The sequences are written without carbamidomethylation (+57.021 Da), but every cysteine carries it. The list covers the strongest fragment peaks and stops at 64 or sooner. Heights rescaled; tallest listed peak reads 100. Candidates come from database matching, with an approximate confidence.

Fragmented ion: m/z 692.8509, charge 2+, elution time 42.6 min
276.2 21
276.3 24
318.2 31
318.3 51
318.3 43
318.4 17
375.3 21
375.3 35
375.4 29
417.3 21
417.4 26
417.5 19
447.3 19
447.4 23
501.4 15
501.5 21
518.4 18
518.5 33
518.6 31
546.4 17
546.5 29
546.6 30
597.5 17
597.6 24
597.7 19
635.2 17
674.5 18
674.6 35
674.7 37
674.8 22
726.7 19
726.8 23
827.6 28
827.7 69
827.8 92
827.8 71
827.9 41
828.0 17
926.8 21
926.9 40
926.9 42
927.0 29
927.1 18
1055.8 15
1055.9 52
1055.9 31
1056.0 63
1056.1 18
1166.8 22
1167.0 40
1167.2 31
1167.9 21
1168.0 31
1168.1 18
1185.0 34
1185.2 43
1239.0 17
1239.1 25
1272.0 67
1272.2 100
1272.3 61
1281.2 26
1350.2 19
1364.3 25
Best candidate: ISEEVTEHEIAK (prob. 85%)
Modifications: none | Chemical formula: C59H97N15O23 | Calculated mass: 1383.6882 Da | Precursor error: -0.7 ppm | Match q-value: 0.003 | Precursor neutral mass: 1383.687 Da
Assignments:
y5+	597.6
y6+	726.8
y7+	827.8
y8+	926.9
y9+	1056.0
y10+	1185.0
b11+	1239.0
y11+	1272.0

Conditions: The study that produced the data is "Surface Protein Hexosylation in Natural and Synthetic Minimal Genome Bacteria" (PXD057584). Organisms in this study: Mycoplasmoides genitalium G37 and Mycoplasma mycoides subsp. capri str. GM12. Sample conditions: strain: JCVI-Syn3A; material: membrane-enriched cell fraction; genotype: synthetic minimal genome; medium: SP4 medium with 3 mg/mL maltose; time: stationary phase; extract: trypsin/Lys-C digest, C18 cleanup. Digestion: trypsin. What were the spectra measured on? LTQ Orbitrap Velos Pro. The fragment scans are low resolution (about ±0.5 m/z).